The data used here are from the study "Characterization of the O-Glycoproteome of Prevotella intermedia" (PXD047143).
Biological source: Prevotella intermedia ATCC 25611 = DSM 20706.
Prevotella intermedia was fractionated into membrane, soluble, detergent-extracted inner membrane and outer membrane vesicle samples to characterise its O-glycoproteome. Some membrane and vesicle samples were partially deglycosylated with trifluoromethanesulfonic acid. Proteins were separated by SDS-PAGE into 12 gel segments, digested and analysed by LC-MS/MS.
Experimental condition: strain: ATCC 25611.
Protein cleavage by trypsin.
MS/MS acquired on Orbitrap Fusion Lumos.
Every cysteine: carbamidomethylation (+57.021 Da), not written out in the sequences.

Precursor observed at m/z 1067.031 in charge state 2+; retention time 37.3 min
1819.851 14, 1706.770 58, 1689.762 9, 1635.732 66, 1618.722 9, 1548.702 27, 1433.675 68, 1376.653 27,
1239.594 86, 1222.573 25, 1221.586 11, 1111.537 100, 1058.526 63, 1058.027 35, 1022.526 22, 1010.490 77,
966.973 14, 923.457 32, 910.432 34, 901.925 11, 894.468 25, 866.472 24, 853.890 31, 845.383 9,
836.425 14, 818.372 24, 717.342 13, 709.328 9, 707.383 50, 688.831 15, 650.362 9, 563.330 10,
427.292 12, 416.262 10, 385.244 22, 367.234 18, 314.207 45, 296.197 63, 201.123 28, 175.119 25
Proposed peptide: ISILASDGHQTSSEGSFQIR [confident, 99%]
Chemical formula: C90H145N27O33
Monoisotopic mass: 2132.0498 Da
Share of listed intensity explained: 97%
Backbone bonds with an ion: 17 of 19
Observed mass: 2132.047 Da
Residues whose order the peaks leave open: I1-S2, Q18-I19
Labelled peaks:
175.119	y1
201.123	b2
296.197	b3-H2O
314.207	b3
385.244	internal SILA
416.262	y3
427.292	b4
563.330	y4
650.362	y5
688.831	y12^2
707.383	y6
717.342	y13^2
818.372	y15^2
836.425	y7
845.383	y16-NH3^2
853.890	y16^2
866.472	a9
894.468	b9
901.925	y17-NH3^2
910.432	y17^2
923.457	y8
966.973	y18^2
1010.490	y9
1022.526	b10
1058.027	precursor-H2O^2
1058.526	precursor-NH3^2
1111.537	y10
1221.586	y11-H2O
1222.573	y11-NH3
1239.594	y11
1376.653	y12
1433.675	y13
1548.702	y14
1618.722	y15-NH3
1635.732	y15
1706.770	y16
1819.851	y17